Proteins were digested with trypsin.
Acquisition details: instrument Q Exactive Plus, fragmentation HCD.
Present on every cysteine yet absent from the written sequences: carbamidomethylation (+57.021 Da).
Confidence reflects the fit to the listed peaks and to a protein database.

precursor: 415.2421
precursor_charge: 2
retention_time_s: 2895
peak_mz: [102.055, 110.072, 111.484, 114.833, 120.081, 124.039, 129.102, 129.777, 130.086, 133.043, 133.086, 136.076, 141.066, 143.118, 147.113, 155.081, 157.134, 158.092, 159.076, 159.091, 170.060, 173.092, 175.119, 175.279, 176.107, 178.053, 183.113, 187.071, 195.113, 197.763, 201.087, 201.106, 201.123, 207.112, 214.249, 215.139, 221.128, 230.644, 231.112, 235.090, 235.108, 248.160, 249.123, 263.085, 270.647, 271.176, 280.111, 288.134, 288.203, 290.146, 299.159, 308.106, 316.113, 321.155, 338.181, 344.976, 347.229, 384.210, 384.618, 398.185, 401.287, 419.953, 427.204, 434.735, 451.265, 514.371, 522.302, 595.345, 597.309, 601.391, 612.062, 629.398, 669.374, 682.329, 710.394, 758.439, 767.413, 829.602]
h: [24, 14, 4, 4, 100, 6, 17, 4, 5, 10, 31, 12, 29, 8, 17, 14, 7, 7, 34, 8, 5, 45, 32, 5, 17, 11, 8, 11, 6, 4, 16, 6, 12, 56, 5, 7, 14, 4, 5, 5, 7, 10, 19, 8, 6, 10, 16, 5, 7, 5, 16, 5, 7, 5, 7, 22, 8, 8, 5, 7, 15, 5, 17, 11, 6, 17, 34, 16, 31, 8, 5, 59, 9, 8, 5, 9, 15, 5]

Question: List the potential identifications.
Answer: AEDLLLR, 0.99

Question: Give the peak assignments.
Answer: 102.055 [imm. E], 158.092 [y(1)-NH3], 173.092 [a(2)], 175.119 [y(1)], 201.087 [b(2)], 271.176 [y(2)-NH3], 288.203 [y(2)], 316.113 [b(3)], 401.287 [y(3)], 514.371 [y(4)], 629.398 [y(5)], 758.439 [y(6)]